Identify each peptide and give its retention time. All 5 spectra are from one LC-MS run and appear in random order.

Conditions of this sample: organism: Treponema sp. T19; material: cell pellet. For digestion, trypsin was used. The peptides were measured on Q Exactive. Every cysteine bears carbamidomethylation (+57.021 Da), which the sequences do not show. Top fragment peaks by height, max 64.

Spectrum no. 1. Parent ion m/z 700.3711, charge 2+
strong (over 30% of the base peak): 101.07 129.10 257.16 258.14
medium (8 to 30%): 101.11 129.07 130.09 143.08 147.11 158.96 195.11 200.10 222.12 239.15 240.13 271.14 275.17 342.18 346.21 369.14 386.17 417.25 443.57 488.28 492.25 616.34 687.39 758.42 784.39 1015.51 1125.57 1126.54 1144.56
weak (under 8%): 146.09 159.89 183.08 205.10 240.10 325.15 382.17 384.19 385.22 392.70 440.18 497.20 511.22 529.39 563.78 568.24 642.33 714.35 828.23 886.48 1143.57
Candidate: KQQEQAAQAAAQK
Confidence in the match: 99%
Annotation: [(101.07, "Q immonium"), (101.11, "a1"), (129.10, "y1-H2O"), (130.09, "y1-NH3"), (143.08, "int AA"), (147.11, "y1"), (200.10, "int QA"), (239.15, "b2-H2O"), (240.13, "b2-NH3"), (257.16, "b2"), (258.14, "y2-NH3"), (271.14, "int QAA"), (275.17, "y2"), (342.18, "int AAQA"), (346.21, "y3"), (384.19, "b7-NH3^2+"), (385.22, "b3"), (386.17, "int QQE"), (392.70, "b7^2+"), (417.25, "y4"), (488.28, "y5"), (492.25, "b9^2+"), (563.78, "y11-NH3^2+"), (616.34, "y6"), (642.33, "b5"), (687.39, "y7"), (758.42, "y8"), (784.39, "b7"), (886.48, "y9"), (1015.51, "y10"), (1125.57, "b11"), (1126.54, "y11-NH3"), (1143.57, "y11")]
Recorded at 13.7 min

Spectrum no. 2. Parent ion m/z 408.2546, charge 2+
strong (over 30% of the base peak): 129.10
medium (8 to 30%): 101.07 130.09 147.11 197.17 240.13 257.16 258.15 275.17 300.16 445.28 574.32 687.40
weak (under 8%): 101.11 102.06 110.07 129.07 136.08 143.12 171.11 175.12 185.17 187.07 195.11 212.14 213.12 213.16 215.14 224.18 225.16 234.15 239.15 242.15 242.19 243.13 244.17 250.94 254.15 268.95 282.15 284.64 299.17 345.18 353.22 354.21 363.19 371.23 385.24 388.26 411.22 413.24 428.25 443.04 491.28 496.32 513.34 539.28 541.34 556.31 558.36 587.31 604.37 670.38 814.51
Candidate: KIEGIQK
Confidence in the match: 99%
Annotation: [(101.07, "Q immonium"), (101.11, "a1"), (102.06, "E immonium"), (129.10, "y1-H2O"), (130.09, "y1-NH3"), (147.11, "y1"), (224.18, "b2-H2O"), (225.16, "b2-NH3"), (242.19, "b2"), (257.16, "y2-H2O"), (258.15, "y2-NH3"), (275.17, "y2"), (282.15, "int IEG-H2O"), (299.17, "int GIQ"), (300.16, "int IEG"), (353.22, "b3-H2O"), (354.21, "b3-NH3"), (371.23, "b3"), (388.26, "y3"), (411.22, "b4-NH3"), (428.25, "b4"), (445.28, "y4"), (513.34, "a5"), (541.34, "b5"), (556.31, "y5-H2O"), (574.32, "y5"), (670.38, "y6-NH3"), (687.40, "y6")]
Recorded at 17.4 min

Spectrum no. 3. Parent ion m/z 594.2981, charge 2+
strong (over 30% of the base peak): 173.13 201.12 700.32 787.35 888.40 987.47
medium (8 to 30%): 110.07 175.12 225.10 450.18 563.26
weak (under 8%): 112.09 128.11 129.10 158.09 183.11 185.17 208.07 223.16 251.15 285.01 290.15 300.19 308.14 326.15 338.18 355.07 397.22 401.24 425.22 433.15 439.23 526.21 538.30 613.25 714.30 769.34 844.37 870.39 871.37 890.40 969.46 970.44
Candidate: SIVTSHLCDR
Confidence in the match: 99%
Annotation: [(110.07, "H immonium"), (112.09, "R-NH3 immonium"), (158.09, "y1-NH3"), (173.13, "a2"), (175.12, "y1"), (183.11, "b2-H2O"), (201.12, "b2"), (223.16, "int HL-CO"), (225.10, "int SH"), (251.15, "int HL"), (290.15, "y2"), (300.19, "b3"), (308.14, "int TSH-H2O"), (326.15, "int TSH"), (338.18, "int SHL"), (401.24, "b4"), (425.22, "int VTSH"), (433.15, "y3-NH3"), (439.23, "int TSHL"), (450.18, "y3"), (526.21, "int HLCD"), (563.26, "y4"), (700.32, "y5"), (769.34, "y6-H2O"), (787.35, "y6"), (870.39, "y7-H2O"), (871.37, "y7-NH3"), (888.40, "y7"), (969.46, "y8-H2O"), (970.44, "y8-NH3"), (987.47, "y8")]
Recorded at 28.7 min

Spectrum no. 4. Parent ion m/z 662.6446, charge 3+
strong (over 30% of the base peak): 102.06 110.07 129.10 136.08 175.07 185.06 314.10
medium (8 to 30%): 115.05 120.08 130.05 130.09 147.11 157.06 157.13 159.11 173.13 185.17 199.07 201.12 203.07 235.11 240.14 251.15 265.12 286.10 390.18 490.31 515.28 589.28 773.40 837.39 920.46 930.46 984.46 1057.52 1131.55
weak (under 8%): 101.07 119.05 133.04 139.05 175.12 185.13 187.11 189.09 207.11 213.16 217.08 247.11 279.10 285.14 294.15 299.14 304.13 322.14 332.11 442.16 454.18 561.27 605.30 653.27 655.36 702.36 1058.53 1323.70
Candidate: DSEYASVLHFALAQCM[Oxidation]K
Confidence in the match: 99%
Annotation: [(101.07, "Q immonium"), (102.06, "E immonium"), (110.07, "H immonium"), (120.08, "F immonium"), (129.10, "y1-H2O"), (130.09, "y1-NH3"), (133.04, "C(cam) immonium"), (136.08, "Y immonium"), (147.11, "y1"), (157.13, "int AL-CO"), (159.11, "int SV-CO"), (175.07, "a2"), (185.06, "b2-H2O"), (185.13, "int AL"), (185.17, "int VL-CO"), (187.11, "int SV"), (189.09, "int SE-CO"), (199.07, "int SE-H2O"), (203.07, "b2"), (207.11, "int YA-CO"), (213.16, "int VL"), (217.08, "int SE"), (235.11, "int YA"), (251.15, "int LH"), (285.14, "int HF"), (294.15, "y2"), (304.13, "int YAS-H2O"), (314.10, "b3-H2O"), (322.14, "int YAS"), (332.11, "b3"), (390.18, "y3-CH4SO"), (454.18, "y3"), (561.27, "y9^2+"), (589.28, "y5-CH4SO"), (653.27, "y5"), (702.36, "y6-CH4SO"), (773.40, "y7-CH4SO"), (837.39, "y7"), (920.46, "y8-CH4SO"), (984.46, "y8")]
Recorded at 86.6 min

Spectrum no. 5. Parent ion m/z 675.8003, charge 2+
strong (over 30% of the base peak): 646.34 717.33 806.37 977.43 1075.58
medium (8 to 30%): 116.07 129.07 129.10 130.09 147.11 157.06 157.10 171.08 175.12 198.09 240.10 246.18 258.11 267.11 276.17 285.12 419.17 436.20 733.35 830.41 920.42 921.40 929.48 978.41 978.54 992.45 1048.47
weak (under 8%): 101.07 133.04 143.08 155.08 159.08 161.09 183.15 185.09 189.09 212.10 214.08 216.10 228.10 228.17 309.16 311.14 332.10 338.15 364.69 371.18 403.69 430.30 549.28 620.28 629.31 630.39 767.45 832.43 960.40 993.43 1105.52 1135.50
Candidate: AGSSAGNCPICTR
Confidence in the match: 99%
Annotation: [(101.07, "a2"), (129.07, "b2"), (133.04, "C(cam) immonium"), (159.08, "int SA"), (175.12, "y1"), (198.09, "b3-H2O"), (216.10, "b3"), (276.17, "y2"), (285.12, "b4-H2O"), (332.10, "int GNC"), (371.18, "int CPI"), (403.69, "y6^2+"), (419.17, "y3-NH3"), (436.20, "y3"), (549.28, "y4"), (629.31, "y5-NH3"), (646.34, "y5"), (806.37, "y6"), (920.42, "y7"), (960.40, "y8-NH3"), (977.43, "y8"), (1048.47, "y9"), (1135.50, "y10")]
Recorded at 22.5 min